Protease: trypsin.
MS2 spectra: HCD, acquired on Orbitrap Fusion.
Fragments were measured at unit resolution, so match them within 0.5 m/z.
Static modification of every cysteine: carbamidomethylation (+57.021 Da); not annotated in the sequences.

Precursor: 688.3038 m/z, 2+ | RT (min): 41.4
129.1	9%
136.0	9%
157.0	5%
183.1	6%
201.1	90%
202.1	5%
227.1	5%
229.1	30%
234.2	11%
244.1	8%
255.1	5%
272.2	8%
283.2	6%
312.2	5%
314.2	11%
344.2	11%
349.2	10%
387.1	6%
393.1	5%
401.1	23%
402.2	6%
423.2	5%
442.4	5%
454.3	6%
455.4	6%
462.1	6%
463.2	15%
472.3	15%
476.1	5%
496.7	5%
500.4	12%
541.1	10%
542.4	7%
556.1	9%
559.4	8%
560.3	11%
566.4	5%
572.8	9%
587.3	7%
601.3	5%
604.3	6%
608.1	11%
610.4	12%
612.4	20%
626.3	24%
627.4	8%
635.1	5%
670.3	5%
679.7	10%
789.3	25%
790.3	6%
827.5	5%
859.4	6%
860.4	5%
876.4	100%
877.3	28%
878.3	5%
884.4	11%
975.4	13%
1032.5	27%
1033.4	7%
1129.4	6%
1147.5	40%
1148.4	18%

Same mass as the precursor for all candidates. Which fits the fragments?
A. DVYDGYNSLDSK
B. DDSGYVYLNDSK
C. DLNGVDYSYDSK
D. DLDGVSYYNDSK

D
In terms of matched b and y ions, the counts are 5 for A, 4 for B, 6 for C and 14 for D.

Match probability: 99%
Marked peaks: 876.4: y7, 201.1: a2, 1147.5: y10, 229.1: b2, 877.3: y7 iso1, 1032.5: y9, 789.3: y6, 626.3: y5, 401.1: b4, 1148.4: y10 iso1, 472.3: a5, 463.2: y4, 975.4: y8, 500.4: b5, 234.2: y2, 344.2: b3, 349.2: y3, 679.7: parent-H2O²⁺, 129.1: y1-H2O, 136.0: Imm-Y, 627.4: y5 iso1, 587.3: b6, 1033.4: y9 iso1, 859.4: y7-NH3, 790.3: y6 iso1, 402.2: b4 iso1